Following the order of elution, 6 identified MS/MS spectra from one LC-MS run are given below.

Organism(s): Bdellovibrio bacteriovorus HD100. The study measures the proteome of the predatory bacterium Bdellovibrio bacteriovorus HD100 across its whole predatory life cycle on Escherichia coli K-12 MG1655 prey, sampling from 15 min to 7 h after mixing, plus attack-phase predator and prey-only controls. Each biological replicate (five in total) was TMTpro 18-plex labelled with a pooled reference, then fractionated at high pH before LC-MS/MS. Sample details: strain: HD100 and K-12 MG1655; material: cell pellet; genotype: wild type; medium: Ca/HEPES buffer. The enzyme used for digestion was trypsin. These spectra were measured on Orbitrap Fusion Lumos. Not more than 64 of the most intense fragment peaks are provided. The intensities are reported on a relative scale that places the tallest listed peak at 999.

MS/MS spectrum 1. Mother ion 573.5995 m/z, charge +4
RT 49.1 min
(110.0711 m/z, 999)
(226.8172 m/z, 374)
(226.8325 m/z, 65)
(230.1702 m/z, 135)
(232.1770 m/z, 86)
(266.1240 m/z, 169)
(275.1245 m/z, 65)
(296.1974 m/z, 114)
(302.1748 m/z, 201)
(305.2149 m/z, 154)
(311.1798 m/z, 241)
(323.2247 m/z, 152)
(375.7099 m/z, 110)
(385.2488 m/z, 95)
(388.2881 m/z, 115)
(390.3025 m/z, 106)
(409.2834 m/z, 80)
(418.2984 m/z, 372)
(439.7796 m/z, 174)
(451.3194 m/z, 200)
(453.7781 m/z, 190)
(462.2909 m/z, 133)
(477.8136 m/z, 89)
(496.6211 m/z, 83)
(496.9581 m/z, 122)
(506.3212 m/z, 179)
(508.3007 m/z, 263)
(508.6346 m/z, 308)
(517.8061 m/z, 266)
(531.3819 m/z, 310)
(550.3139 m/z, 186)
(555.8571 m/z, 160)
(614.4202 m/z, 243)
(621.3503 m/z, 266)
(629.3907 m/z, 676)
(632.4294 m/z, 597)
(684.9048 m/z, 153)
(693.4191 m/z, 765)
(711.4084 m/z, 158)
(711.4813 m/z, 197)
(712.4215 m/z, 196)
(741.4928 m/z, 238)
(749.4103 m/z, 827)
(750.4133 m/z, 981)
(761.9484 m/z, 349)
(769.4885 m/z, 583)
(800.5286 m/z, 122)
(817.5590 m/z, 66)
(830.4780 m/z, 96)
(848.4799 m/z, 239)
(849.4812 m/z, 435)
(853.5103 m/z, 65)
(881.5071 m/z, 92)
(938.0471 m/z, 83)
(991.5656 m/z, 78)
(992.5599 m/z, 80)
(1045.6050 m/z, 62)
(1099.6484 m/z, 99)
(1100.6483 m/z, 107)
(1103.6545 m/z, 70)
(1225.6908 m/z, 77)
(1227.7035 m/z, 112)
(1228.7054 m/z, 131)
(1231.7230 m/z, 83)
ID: (tmtpro)-ILTHHQFVGHPLRK(tmtpro), probability 0.99
Mass error: +0.8 ppm; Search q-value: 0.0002; Protein match: NADH-quinone oxidoreductase subunit C/D (nuoC, Q6MIR5); Protein positions: 130-143; Order taken from the database: P11-R13
Interpreted peaks: 110.0711 -> immonium H, 266.1240 -> int HQ, 275.1245 -> int HH, 305.2149 -> tag ion, 385.2488 -> b4^2, 390.3025 -> a1, 409.2834 -> y4^2, 418.2984 -> b1, 451.3194 -> y1, 453.7781 -> b5^2, 477.8136 -> y5^2, 506.3212 -> y6^2, 508.3007 -> y10^3, 508.6346 -> y10^3+i, 517.8061 -> b6^2, 531.3819 -> b2, 555.8571 -> y7^2, 614.4202 -> b3-18, 629.3907 -> y8^2, 632.4294 -> b3, 684.9048 -> y9-17^2, 693.4191 -> y9^2, 741.4928 -> a4, 761.9484 -> y10^2, 769.4885 -> b4, 800.5286 -> y4-17, 817.5590 -> y4, 830.4780 -> y11^2

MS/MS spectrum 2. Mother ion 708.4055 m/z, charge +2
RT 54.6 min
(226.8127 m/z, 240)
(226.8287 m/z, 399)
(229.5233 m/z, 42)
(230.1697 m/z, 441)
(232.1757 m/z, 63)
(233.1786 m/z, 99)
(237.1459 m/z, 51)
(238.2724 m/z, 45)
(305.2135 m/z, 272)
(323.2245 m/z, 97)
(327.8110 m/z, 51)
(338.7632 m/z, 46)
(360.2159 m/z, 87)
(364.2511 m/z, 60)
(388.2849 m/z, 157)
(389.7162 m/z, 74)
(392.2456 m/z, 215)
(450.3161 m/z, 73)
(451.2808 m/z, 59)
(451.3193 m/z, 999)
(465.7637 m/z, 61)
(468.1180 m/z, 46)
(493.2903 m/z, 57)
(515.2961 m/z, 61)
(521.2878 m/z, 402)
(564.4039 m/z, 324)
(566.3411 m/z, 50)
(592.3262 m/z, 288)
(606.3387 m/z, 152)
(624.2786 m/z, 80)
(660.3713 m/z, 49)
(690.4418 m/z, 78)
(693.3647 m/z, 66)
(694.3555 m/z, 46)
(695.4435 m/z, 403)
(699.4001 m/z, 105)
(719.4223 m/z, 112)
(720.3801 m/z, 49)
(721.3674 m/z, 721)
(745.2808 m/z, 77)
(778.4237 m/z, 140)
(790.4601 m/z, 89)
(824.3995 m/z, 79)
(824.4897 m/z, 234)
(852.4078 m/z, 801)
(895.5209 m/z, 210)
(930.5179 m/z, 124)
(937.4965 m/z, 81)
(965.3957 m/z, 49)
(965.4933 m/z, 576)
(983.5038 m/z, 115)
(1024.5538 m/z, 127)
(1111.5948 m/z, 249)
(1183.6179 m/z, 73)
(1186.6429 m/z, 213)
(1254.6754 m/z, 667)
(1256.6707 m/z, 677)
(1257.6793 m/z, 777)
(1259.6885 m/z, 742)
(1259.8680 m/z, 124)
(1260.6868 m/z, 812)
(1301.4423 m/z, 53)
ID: (tmtpro)-SEAEMLK(tmtpro), probability 0.99
Mass error: -1.6 ppm; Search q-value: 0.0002; Protein match: DNA-directed RNA polymerase subunit alpha (rpoA, Q6MJ36); Protein positions: 289-295; Order taken from the database: none
Interpreted peaks: 305.2135 -> tag ion, 364.2511 -> a1, 392.2456 -> b1, 451.3193 -> y1, 493.2903 -> a2, 521.2878 -> b2, 564.4039 -> y2, 592.3262 -> b3, 695.4435 -> y3, 699.4001 -> p-18^2, 721.3674 -> b4, 824.4897 -> y4, 852.4078 -> b5, 895.5209 -> y5, 937.4965 -> a6, 965.4933 -> b6

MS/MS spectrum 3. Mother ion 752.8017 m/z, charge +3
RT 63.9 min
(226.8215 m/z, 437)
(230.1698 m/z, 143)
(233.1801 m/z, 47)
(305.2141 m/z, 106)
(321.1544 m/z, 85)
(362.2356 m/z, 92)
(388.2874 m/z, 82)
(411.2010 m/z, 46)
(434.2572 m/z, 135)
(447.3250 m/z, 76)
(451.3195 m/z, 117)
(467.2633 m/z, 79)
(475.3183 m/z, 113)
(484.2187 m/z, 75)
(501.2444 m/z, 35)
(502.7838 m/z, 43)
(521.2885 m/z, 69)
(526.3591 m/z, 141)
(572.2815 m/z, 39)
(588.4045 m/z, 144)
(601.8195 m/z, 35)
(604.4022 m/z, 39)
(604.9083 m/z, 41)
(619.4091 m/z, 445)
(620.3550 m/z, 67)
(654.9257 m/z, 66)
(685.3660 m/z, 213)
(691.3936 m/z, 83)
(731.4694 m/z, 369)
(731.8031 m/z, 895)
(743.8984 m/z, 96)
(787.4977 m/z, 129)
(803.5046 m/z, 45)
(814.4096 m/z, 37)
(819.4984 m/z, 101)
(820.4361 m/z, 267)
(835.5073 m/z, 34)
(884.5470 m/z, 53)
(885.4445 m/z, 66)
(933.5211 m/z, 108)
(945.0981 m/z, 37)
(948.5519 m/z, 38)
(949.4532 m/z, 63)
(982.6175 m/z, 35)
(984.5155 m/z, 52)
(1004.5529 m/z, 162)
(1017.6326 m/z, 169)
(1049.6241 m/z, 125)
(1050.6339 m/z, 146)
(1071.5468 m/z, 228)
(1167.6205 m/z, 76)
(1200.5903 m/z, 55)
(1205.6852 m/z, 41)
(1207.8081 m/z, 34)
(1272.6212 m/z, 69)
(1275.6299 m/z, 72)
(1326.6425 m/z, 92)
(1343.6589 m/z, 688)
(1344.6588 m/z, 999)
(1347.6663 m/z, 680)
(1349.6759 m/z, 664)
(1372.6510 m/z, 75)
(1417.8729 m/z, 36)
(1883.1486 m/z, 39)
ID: (tmtpro)-GILM(ox)GGVTGVK(tmtpro)PAK(tmtpro), probability 0.90
Mass error: -1.1 ppm; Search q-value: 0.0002; Protein match: Alanine dehydrogenase (alaDH, Q6MKC3); Protein positions: 157-170; Order taken from the database: M4-V7, G9-V10, P12-A13
Interpreted peaks: 305.2141 -> tag ion, 362.2356 -> b1, 447.3250 -> a2, 451.3195 -> y1, 475.3183 -> b2, 526.3591 -> y4^2, 588.4045 -> b3, 604.4022 -> y6^2, 604.9083 -> y6^2+i, 619.4091 -> y3, 654.9257 -> y7^2, 731.4694 -> p-64^3, 731.8031 -> p-64^3+i, 819.4984 -> b11^2, 884.5470 -> b7-64, 948.5519 -> b7, 1205.6852 -> b10, 1207.8081 -> y6
Likely also present: (tmtpro)-ESVAELAYYR, charge 2, m/z 752.90; its peaks: 501.2444 -> y3, 521.2885 -> b2, 572.2815 -> y4, 620.3550 -> b3, 685.3660 -> y5, 691.3936 -> b4, 814.4096 -> y6, 820.4361 -> b5, 885.4445 -> y7, 933.5211 -> b6, 984.5155 -> y8, 1004.5529 -> b7, 1071.5468 -> y9, 1167.6205 -> b8

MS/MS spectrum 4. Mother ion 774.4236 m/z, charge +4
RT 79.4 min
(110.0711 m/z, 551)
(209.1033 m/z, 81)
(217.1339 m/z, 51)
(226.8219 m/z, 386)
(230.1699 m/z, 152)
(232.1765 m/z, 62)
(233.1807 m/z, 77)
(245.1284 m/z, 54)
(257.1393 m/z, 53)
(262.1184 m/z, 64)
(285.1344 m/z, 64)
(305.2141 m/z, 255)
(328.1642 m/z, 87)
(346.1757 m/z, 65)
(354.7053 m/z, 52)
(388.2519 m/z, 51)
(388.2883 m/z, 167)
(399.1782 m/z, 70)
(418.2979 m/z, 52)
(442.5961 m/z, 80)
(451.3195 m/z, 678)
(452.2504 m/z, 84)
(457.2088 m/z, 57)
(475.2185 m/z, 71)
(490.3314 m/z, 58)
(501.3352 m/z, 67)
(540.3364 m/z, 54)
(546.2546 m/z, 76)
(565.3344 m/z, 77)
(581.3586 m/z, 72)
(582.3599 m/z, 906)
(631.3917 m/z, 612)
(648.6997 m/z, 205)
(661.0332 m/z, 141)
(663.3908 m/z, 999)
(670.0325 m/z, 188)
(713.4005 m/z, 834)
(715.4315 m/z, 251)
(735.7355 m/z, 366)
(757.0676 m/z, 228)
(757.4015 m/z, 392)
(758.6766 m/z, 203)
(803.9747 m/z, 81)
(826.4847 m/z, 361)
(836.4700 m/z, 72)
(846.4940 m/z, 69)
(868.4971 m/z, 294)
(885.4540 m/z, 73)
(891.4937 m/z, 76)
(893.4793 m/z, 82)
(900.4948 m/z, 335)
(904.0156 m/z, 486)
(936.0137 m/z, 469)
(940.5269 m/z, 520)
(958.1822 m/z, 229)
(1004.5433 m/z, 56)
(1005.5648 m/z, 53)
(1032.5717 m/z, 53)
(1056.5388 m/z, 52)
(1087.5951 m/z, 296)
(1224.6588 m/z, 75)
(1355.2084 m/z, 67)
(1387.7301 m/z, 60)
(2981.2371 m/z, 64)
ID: (tmtpro)-M(ox)LVDNK(tmtpro)PFTEAHFNLMMK(tmtpro), probability 0.99
Mass error: +0.6 ppm; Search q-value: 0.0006; Protein match: Uncharacterized protein (Bd0644, Q6MQ41); Protein positions: 70-87; Order taken from the database: V3-N5, P7-E10
Interpreted peaks: 110.0711 -> immonium H, 209.1033 -> int AH, 217.1339 -> int PF-28, 245.1284 -> int PF, 257.1393 -> int HF-28, 262.1184 -> int FN, 285.1344 -> int HF, 305.2141 -> tag ion, 328.1642 -> int PFT-18, 346.1757 -> int PFT, 399.1782 -> int HFN, 451.3195 -> y1, 452.2504 -> b1, 475.2185 -> int PFTE, 501.3352 -> b2-64, 546.2546 -> int PFTEA, 565.3344 -> b2, 582.3599 -> y2, 663.3908 -> b6^2, 670.0325 -> b12^3, 713.4005 -> y3, 715.4315 -> b4-64, 757.0676 -> b14^3, 757.4015 -> b14^3+i, 826.4847 -> y4, 885.4540 -> y12^2, 891.4937 -> b10-18^2, 893.4793 -> b5, 900.4948 -> b10^2, 936.0137 -> b11^2, 940.5269 -> y5, 1004.5433 -> b12^2, 1087.5951 -> y6, 1224.6588 -> y7

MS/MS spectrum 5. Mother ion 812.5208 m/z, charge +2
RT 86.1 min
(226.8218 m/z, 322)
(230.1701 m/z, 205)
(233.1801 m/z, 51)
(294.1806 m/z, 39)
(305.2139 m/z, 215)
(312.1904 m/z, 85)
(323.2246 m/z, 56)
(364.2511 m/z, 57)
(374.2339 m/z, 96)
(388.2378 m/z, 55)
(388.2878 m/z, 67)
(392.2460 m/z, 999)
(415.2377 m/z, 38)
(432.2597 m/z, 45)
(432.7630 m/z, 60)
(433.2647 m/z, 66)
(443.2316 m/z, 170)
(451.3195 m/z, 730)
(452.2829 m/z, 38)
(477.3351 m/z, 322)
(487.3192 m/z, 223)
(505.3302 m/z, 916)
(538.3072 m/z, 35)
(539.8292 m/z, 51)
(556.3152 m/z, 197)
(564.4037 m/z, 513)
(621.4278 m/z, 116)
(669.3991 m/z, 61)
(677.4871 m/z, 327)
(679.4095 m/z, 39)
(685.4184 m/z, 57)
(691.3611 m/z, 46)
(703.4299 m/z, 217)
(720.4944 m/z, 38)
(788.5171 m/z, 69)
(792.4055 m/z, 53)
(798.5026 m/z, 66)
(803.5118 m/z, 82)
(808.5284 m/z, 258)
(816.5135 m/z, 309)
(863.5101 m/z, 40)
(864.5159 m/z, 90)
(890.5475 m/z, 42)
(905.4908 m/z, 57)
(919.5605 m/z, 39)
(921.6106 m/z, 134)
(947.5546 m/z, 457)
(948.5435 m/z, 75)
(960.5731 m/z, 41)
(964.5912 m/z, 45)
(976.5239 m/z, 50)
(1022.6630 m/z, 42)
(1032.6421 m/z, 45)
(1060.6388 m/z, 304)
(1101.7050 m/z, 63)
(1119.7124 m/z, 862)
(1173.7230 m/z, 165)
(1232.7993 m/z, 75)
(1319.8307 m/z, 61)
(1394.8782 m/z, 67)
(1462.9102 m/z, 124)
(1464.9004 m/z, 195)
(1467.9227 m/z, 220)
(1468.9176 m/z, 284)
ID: (tmtpro)-SIPTLMIIK(tmtpro), probability 0.99
Mass error: -1.2 ppm; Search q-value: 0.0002; Protein match: Thioredoxin (trx, Q6MRB6); Protein positions: 71-79; Order taken from the database: none
Interpreted peaks: 294.1806 -> int IPT-18, 305.2139 -> tag ion, 312.1904 -> int IPT, 364.2511 -> a1, 392.2460 -> b1, 443.2316 -> int PTLM, 451.3195 -> y1, 477.3351 -> a2, 487.3192 -> b2-18, 505.3302 -> b2, 556.3152 -> int PTLMI, 564.4037 -> y2, 669.3991 -> int PTLMII, 677.4871 -> y3, 685.4184 -> b4-18, 703.4299 -> b4, 788.5171 -> a5, 798.5026 -> b5-18, 803.5118 -> p-18^2, 808.5284 -> y4, 816.5135 -> b5, 919.5605 -> a6, 921.6106 -> y5, 947.5546 -> b6, 1022.6630 -> y6, 1032.6421 -> a7, 1060.6388 -> b7, 1101.7050 -> y7-18, 1119.7124 -> y7, 1173.7230 -> b8, 1232.7993 -> y8

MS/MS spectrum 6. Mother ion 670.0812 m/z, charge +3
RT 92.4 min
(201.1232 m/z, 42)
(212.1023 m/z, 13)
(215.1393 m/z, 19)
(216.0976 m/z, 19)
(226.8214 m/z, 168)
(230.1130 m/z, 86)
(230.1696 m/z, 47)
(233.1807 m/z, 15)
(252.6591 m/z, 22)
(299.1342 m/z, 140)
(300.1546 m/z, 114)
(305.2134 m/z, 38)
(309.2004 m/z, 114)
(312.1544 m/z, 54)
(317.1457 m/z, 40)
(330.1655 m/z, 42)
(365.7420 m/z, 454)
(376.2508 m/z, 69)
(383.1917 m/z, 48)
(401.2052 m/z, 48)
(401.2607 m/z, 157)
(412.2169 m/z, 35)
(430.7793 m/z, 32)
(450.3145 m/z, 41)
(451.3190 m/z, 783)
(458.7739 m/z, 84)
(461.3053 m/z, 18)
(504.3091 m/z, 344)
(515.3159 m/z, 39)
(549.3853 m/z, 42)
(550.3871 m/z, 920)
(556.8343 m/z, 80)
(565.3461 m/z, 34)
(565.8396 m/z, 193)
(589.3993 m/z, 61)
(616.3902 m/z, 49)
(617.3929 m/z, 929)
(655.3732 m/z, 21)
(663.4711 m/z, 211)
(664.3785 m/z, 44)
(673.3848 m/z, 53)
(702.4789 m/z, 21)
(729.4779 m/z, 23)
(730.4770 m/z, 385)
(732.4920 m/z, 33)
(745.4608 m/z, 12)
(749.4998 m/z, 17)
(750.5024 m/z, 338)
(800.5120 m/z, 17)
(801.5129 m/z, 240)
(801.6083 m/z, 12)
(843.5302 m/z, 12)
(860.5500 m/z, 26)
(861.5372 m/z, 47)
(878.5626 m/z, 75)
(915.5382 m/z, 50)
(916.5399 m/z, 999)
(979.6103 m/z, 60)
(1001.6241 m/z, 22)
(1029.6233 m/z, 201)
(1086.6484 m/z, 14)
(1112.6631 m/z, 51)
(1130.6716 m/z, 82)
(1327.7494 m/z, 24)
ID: (tmtpro)-AQIIADITQSLVK(tmtpro), probability 0.99
Mass error: -0.4 ppm; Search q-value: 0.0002; Protein match: 4-oxalocrotonate tautomerase-like domain-containing protein (yhhW, Q6MH71); Protein positions: 18-30; Order taken from the database: none
Interpreted peaks: 201.1232 -> int SL, 212.1023 -> int TQ-18, 215.1393 -> int IT, 216.0976 -> int QS, 230.1130 -> int TQ, 299.1342 -> int TQS-18, 300.1546 -> int IAD, 305.2134 -> tag ion, 312.1544 -> int DIT-18, 317.1457 -> int TQS, 330.1655 -> int DIT, 376.2508 -> b1, 401.2052 -> int ADIT, 430.7793 -> y5-18^2, 451.3190 -> y1, 504.3091 -> b2, 550.3871 -> y2, 589.3993 -> a3, 617.3929 -> b3, 663.4711 -> y3, 702.4789 -> a4, 730.4770 -> b4, 732.4920 -> y4-18, 750.5024 -> y4, 801.5129 -> b5, 860.5500 -> y5-18, 861.5372 -> y5-17, 878.5626 -> y5, 916.5399 -> b6, 979.6103 -> y6, 1001.6241 -> a7, 1029.6233 -> b7, 1112.6631 -> b8-18, 1130.6716 -> b8, 1327.7494 -> b10-18